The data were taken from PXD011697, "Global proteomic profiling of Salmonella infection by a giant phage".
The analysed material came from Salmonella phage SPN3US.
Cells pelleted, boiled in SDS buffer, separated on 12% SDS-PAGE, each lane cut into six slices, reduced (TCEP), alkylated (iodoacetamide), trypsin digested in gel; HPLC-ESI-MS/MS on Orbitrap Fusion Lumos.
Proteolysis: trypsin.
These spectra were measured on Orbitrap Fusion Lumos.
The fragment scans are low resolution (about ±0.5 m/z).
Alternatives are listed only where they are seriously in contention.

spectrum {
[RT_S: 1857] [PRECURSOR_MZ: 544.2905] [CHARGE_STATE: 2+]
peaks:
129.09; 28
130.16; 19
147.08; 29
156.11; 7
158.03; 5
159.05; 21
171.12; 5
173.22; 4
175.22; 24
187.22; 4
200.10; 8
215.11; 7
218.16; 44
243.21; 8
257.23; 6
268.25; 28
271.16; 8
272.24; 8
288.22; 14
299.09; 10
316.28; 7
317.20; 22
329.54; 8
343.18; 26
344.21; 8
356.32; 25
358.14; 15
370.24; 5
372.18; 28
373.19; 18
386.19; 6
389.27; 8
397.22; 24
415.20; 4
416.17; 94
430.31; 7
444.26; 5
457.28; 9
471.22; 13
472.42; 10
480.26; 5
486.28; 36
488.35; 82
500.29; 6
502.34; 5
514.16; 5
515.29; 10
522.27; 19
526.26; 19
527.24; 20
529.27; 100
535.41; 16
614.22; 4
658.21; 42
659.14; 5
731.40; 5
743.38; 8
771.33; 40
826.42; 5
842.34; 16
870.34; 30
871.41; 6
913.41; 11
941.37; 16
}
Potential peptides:
#1 (ac)-TRDNEIVAK (confidence 0.85)
Mods: acetylation on the N-terminus; Molecular formula: C45H78N14O17; Matched intensity: 41%; Neutral mass: 1086.566 Da
Marked peaks:
* 147.08 = y1
* 218.16 = y2
* 317.20 = y3
* 430.31 = y4
* 415.20 = b3
* 529.27 = b4
* 658.21 = b5
* 771.33 = b6
* 870.34 = b7
* 941.37 = b8
* 471.22 = b8^2+
* 129.09 = y1-H2O
* 200.10 = y2-H2O
* 299.09 = y3-H2O
* 397.22 = b3-H2O
* 743.38 = a6
* 913.41 = a8
* 535.41 = parent-H2O^2+
* 659.14 = b5 13C
* 871.41 = b7 13C